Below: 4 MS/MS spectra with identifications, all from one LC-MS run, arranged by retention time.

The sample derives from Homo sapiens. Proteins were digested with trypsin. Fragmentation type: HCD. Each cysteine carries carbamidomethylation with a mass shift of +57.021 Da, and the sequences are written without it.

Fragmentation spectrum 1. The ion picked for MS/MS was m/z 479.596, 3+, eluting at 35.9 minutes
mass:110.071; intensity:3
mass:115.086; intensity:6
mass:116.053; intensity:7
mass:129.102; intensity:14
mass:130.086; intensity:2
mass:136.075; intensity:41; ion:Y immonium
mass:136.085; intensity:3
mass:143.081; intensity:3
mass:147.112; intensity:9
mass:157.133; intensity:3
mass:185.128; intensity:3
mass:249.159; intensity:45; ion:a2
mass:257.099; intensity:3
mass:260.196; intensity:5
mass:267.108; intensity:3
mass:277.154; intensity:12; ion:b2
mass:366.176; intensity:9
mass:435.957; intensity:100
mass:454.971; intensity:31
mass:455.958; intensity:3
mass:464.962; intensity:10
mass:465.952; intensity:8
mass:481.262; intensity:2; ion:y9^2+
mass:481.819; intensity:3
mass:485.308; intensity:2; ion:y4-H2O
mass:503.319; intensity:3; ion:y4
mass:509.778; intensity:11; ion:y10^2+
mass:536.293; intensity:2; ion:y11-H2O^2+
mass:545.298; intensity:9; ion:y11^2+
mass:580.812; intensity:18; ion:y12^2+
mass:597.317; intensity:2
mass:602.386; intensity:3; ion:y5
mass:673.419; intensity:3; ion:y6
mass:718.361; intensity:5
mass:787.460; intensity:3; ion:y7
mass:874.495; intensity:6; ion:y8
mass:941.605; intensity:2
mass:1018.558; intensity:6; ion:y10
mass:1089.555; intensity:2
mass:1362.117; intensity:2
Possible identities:
- YLAAGSSNAVKLSR - 90%
Elemental formula: C62H105N19O20; Calculated monoisotopic mass: 1435.7783 Da; Protein's organism: Homo sapiens; Order not fixed by the main ion series: Y1-L2, K11-R14

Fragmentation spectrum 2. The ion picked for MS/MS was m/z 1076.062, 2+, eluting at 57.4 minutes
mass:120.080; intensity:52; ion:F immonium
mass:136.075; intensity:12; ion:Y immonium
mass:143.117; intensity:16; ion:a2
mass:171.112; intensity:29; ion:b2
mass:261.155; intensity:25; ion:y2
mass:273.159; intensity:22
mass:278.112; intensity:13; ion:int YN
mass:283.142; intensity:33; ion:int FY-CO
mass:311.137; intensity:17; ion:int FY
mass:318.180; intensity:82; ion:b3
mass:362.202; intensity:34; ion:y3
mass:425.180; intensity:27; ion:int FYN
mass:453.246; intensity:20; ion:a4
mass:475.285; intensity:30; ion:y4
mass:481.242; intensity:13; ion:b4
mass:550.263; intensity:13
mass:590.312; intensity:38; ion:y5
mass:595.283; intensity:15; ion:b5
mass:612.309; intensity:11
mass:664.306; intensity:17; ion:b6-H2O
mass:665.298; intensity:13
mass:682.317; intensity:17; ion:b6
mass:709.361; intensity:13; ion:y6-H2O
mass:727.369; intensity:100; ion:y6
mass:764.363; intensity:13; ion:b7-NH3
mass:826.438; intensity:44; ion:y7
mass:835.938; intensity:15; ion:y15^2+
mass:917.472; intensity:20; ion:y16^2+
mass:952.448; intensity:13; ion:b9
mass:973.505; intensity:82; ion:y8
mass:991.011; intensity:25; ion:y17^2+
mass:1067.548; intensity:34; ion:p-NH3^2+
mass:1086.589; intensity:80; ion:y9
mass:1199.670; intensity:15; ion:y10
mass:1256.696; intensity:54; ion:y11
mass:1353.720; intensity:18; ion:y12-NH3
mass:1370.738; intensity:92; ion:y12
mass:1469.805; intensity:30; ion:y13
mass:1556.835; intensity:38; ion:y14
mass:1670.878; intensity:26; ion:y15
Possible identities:
- AVFYNSVNGIIFVHDLTNK - 99%
Elemental formula: C100H151N25O28; Calculated monoisotopic mass: 2150.1160 Da; Protein's organism: Homo sapiens; Order not fixed by the main ion series: A1-V2, N18-K19

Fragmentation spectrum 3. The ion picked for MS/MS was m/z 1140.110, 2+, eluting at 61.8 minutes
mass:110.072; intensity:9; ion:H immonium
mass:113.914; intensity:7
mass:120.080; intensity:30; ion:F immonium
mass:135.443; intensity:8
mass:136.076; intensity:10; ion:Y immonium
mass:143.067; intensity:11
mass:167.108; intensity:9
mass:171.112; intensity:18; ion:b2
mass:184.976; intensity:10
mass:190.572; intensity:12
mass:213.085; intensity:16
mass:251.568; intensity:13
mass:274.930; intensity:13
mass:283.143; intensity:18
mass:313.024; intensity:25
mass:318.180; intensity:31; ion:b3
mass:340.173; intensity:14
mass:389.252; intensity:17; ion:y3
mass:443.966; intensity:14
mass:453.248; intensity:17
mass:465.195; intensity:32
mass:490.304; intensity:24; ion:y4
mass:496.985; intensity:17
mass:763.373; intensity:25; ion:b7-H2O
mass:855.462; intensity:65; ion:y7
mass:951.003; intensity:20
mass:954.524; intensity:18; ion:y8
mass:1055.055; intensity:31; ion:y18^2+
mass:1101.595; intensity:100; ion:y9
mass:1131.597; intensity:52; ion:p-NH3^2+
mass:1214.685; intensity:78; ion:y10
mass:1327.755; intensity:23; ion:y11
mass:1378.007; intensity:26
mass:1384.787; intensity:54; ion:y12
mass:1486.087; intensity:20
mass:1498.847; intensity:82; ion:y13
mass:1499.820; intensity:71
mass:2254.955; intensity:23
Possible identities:
- AVFYNSVNGIIFVHDLTNKK - 99%
Elemental formula: C106H163N27O29; Calculated monoisotopic mass: 2278.2110 Da; Protein's organism: Homo sapiens; Order not fixed by the main ion series: A1-V2, Y4-V7, H14-L16, N18-K20

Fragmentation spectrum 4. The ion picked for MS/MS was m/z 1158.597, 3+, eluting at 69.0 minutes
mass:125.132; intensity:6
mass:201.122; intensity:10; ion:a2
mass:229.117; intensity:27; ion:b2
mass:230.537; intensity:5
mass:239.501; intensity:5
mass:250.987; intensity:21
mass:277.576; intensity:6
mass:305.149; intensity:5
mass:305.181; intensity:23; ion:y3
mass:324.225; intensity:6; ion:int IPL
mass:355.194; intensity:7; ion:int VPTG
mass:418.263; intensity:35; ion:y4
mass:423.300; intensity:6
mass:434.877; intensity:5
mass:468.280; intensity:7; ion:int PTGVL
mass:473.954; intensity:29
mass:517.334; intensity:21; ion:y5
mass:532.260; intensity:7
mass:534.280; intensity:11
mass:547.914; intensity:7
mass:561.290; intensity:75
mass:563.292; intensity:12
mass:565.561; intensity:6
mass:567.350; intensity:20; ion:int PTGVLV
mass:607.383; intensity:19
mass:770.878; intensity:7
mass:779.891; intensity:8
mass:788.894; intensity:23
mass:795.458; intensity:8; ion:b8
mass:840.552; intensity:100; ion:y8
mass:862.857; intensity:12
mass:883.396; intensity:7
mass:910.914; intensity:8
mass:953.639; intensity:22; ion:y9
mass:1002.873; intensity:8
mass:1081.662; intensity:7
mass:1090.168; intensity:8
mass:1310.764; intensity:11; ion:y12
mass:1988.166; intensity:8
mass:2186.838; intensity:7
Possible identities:
- DLVPTGVLVTNGDYDQEQFADNQIPLLVIGTK as its M+1 isotope - 85%
Elemental formula: C155H246N38O52; Calculated monoisotopic mass: 3471.7773 Da; Protein's organism: Homo sapiens; Order not fixed by the main ion series: D1-L2, V3-L8, V9-A20, D21-Q23, P25-L27, G30-K32